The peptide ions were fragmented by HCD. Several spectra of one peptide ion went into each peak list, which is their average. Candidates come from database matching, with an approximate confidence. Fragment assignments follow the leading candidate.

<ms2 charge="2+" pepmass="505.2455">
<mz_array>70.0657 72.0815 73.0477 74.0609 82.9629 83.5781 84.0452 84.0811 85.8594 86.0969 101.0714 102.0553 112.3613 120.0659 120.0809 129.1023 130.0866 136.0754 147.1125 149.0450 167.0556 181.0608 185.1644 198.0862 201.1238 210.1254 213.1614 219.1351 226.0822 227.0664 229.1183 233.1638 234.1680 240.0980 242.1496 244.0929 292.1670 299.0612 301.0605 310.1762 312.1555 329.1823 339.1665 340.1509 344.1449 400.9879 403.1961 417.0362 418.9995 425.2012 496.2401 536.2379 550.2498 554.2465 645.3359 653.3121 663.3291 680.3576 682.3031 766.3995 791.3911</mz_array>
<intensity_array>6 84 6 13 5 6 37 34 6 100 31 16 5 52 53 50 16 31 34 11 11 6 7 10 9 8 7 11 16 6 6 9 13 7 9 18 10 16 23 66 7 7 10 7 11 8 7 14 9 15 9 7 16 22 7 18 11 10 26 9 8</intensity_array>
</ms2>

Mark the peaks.
72.0815: imm(V) | 84.0452: imm(E-H2O) | 84.0811: imm(K-NH3) | 86.0969: imm(L/I) | 101.0714: a1 | 102.0553: imm(E) | 129.1023: y1-H2O | 130.0866: y1-NH3 | 136.0754: imm(Y) | 147.1125: y1 | 185.1644: int(LV-CO) | 201.1238: int(DL-CO) | 213.1614: int(LV) | 226.0822: b2-H2O | 227.0664: b2-NH3 | 229.1183: int(DL) | 244.0929: b2 | 292.1670: y2-H2O | 310.1762: y2 | 329.1823: a3 | 339.1665: b3-H2O | 340.1509: b3-NH3 | 344.1449: int(VED) | 425.2012: y3 | 496.2401: prec-H2O++ | 536.2379: y4-H2O | 554.2465: y4 | 653.3121: y5 | 682.3031: b6-H2O | 766.3995: y6

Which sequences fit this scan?
QDLVEDYK
Reliability: confident, 99%

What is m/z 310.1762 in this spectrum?
Assignment for m/z 310.1762: y2, i.e. the last 2 residues (YK), charge 1+.

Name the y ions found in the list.
y1, y2, y3, y4, y5 and y6.